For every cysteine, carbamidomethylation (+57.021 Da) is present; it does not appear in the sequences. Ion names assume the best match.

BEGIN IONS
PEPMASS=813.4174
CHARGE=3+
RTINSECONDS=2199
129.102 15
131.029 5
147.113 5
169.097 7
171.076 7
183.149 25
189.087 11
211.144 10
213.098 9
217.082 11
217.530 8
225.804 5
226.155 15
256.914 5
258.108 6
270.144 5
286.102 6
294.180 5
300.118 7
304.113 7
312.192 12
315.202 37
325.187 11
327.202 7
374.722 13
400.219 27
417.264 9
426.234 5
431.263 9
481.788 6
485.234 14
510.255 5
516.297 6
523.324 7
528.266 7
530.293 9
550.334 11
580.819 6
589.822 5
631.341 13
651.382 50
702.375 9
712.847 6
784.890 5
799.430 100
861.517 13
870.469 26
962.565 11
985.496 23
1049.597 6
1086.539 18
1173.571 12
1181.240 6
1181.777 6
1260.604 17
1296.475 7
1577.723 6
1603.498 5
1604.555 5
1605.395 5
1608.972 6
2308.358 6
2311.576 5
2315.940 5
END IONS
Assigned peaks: 147.113 y1, 315.202 y3, 530.293 y5, 631.341 y6, 702.375 y7, 799.430 y8, 400.219 y8 2+, 870.469 y9, 985.496 y10, 1086.539 y11, 1173.571 y12, 1260.604 y13, 1577.723 y16, 327.202 b3, 523.324 b5, 651.382 b6, 374.722 b7 2+, 861.517 b8, 431.263 b8 2+, 962.565 b9, 481.788 b9 2+, 1049.597 b10, 589.822 b11 2+, 784.890 b15 2+, 129.102 y1-H2O, 426.234 y4-NH3, 516.297 b10-H2O 2+, 580.819 b11-H2O 2+, 169.097 internal AP, 171.076 internal TS-H2O, 183.149 internal PI-CO, 189.087 internal TS, 211.144 internal PI, 217.082 internal SE, 226.155 internal PK, 270.144 internal PAT, 286.102 internal SES-H2O, 294.180 internal PIT-H2O, 304.113 internal SES, 312.192 internal PIT, 325.187 internal PVQ, 485.234 internal PATSQ, 528.266 internal PITSE, 550.334 internal PKPVQ
Peptide call: TPKPVQPITSESSTDAPATSQPAK
Chance of being right: 99%
Runners-up: n/a
Elemental formula: C104H172N28O39
Calculated mass: 2437.2336 Da
Backbone bonds with an ion: 18 of 23
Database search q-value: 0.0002
Protein: Nucleolar protein 12 (A0A0F7SWC4)
Protein positions: 71-94
Species: Phaffia rhodozyma
Order not shown by the fragments: T1-K3, P4-V5, S20-Q21, P22-A23

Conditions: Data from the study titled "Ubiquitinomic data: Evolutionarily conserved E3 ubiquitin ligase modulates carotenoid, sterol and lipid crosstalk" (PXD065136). The specimen is from Phaffia rhodozyma. The sample: strain: CBS 6938; material: cells; time: 12 h culture; extract: K-ε-GG ubiquitin remnant peptide enrichment. Digestion of the proteins employed trypsin. Spectra were recorded on Q Exactive HF-X using HCD fragmentation.